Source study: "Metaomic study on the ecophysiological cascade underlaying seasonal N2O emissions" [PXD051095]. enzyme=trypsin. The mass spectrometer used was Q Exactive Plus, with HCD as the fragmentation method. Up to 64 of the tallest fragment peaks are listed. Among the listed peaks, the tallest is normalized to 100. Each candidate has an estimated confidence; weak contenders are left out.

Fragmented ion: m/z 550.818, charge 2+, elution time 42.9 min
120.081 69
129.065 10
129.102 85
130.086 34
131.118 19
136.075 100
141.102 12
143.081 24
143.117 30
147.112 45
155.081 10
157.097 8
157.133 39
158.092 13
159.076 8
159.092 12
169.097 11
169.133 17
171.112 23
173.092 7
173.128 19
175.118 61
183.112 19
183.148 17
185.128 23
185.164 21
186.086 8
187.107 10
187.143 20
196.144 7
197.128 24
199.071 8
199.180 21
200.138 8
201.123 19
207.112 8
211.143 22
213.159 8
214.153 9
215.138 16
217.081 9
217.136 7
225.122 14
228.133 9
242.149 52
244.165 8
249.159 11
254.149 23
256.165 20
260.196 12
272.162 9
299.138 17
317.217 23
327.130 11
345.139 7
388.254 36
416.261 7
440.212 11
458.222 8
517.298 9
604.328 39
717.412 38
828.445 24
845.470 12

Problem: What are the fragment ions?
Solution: y(1)-18 129.10 | int(AGL) 242.15 | y(1) 147.11 | y(6) 604.33 | y(7) 717.41 | y(4) 388.25 | y(1)-17 130.09 | b(2) 143.08 | y(8)-17 828.45 | y(3) 317.22 | b(3) 256.17 | y(8) 845.47 | y(2) 260.20 | y(5) 517.30 | int(QLSE) 458.22 | int(SEAG) 345.14

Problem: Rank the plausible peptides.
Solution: AAIQLSEAGLK
Chance of being right: 85%
Close rivals: AALQLSEAGLK (15%)
The I/L forms fit the peaks equally well.

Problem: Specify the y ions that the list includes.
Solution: y1, y2, y3, y4, y5, y6, y7 and y8.

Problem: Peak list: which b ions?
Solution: b2 and b3.

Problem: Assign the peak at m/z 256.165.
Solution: m/z 256.165 = b(3); the first 3 residues (AAI), charge 1+.

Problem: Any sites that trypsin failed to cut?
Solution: No missed cleavages.